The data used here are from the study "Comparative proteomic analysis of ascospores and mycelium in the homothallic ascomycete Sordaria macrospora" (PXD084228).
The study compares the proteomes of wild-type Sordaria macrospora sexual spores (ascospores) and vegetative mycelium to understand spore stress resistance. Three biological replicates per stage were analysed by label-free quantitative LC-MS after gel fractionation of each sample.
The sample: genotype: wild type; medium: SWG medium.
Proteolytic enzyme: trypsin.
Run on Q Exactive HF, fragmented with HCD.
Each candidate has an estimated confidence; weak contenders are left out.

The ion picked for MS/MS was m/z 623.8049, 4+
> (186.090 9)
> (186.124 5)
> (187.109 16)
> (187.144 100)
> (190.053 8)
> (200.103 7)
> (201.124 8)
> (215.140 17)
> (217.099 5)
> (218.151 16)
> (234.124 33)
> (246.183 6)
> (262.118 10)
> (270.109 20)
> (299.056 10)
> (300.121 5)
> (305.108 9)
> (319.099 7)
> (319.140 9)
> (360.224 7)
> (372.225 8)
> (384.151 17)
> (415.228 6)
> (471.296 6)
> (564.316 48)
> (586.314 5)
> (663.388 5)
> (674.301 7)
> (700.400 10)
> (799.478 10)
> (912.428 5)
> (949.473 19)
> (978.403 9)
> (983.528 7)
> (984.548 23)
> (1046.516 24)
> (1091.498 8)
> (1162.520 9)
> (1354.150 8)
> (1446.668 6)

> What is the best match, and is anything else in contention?
1. SVEMHHEQLAQGVPGDNVGFNVK, 99%

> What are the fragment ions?
187.109 b2 | 246.183 y2 | 270.109 PGD internal | 319.140 GFN internal | 360.224 y3 | 384.151 PGDN internal | 564.316 y5 | 663.388 y6 | 674.301 b12^2+ | 949.473 y9 | 978.403 b8 | 1046.516 y10 | 1091.498 b9 | 1162.520 b10 | 1446.668 b13

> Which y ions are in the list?
y2, y3, y5, y6, y9 and y10.

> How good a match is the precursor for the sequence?
The m/z calculates to 623.8051, so the error is -0.4 ppm.

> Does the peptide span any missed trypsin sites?
None present.